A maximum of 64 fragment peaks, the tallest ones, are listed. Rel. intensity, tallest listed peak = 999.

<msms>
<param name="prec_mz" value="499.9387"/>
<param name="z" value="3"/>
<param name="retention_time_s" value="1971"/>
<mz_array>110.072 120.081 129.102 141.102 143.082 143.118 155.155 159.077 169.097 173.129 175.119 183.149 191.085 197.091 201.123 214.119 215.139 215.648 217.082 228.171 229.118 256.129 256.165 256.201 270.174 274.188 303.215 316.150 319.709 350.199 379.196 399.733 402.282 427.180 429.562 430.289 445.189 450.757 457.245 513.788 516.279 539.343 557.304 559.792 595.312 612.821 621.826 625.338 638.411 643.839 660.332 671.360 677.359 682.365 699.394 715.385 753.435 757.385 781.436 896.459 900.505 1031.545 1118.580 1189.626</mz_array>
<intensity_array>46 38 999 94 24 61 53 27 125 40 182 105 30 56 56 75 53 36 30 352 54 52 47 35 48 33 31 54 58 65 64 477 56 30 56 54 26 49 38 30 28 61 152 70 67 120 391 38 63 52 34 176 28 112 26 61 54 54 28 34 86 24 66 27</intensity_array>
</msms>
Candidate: (cam)-VVESLDVGPDRVR
Reliability: highly likely, 85%
Elemental formula: C63H108N20O22
Calculated monoisotopic mass: 1496.7947 Da
Precursor mass error: -0.3 ppm
Bond coverage: 10 of 12
Ion assignments:
mz,ion
175.119,y1
274.188,y2
430.289,y3
215.648,y3(2+)
699.394,y6
350.199,y6(2+)
399.733,y7(2+)
457.245,y8(2+)
513.788,y9(2+)
557.304,y10(2+)
621.826,y11(2+)
671.360,y12(2+)
256.165,b2
612.821,b11(2+)
625.338,y5-NH3
682.365,y6-NH3
781.436,y7-NH3
896.459,y8-NH3
129.102,a1
228.171,a2
173.129,int SL-CO
201.123,int SL
217.082,int ES
229.118,int VE
316.150,int VES

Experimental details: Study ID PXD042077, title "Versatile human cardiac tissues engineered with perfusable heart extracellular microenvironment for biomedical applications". The material is from Sus scrofa domesticus. Sample details: material: decellularized heart extracellular matrix hydrogel. The digesting enzyme was trypsin. Recorded with HCD fragmentation (instrument: Q Exactive HF).